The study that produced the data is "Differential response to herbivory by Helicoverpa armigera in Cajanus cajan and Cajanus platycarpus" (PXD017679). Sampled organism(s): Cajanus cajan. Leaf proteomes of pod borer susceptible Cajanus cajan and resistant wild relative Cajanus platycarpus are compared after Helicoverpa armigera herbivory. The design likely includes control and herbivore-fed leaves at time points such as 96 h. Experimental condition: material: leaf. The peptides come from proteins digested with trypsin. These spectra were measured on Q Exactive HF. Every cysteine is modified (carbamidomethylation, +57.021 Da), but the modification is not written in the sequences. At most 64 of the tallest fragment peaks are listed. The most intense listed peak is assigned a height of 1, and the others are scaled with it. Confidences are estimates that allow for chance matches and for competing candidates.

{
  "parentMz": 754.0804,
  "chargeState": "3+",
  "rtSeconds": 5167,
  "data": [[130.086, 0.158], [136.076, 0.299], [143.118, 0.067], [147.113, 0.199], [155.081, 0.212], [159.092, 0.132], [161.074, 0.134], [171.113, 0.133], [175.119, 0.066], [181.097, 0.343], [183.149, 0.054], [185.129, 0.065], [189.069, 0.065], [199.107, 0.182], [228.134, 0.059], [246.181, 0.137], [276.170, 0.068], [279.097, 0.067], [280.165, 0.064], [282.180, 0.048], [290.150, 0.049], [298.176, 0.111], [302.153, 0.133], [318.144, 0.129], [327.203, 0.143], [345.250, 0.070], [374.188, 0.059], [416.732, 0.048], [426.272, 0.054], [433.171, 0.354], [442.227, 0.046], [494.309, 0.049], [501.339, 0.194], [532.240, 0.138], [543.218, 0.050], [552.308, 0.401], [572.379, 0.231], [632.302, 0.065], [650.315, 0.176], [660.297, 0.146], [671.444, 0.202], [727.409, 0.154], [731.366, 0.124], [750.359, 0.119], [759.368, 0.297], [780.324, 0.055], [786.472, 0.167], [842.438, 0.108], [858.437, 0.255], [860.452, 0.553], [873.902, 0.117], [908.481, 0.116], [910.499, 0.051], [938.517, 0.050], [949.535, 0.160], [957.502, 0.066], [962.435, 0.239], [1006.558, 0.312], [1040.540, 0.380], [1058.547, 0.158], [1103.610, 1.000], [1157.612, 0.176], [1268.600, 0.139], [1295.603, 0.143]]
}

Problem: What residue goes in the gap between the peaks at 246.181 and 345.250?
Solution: Delta = 99.069; match: valine (V) (residue mass 99.068).

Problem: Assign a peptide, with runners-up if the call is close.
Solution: FKATDSPLPTVPGYDVAGVVVK [very strong]

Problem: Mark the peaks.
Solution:
  147.113 y1
  246.181 y2
  345.250 y3
  501.339 y5
  572.379 y6
  671.444 y7
  786.472 y8
  949.535 y9
  1006.558 y10
  1103.610 y11
  552.308 y11²⁺
  276.170 b2
  650.315 b6
  374.188 b7²⁺
  860.452 b8
  957.502 b9
  1058.547 b10
  1157.612 b11
  130.086 y1-NH3
  632.302 b6-H2O
  842.438 b8-H2O
  1040.540 b10-H2O
  143.118 internal VA-CO
  155.081 internal PG
  171.113 internal VA
  181.097 internal PT-H2O
  199.107 internal PT
  228.134 internal VAG
  279.097 internal YD
  280.165 internal SPL-H2O
  298.176 internal SPL
  318.144 internal PGY
  327.203 internal VAGV
  433.171 internal PGYD
  532.240 internal PGYDV
  136.076 Imm-Y

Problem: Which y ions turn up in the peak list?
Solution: y1, y2, y3, y5, y6, y7, y8, y9, y10 and y11.

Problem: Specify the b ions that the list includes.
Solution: b2, b6, b7, b8, b9, b10 and b11.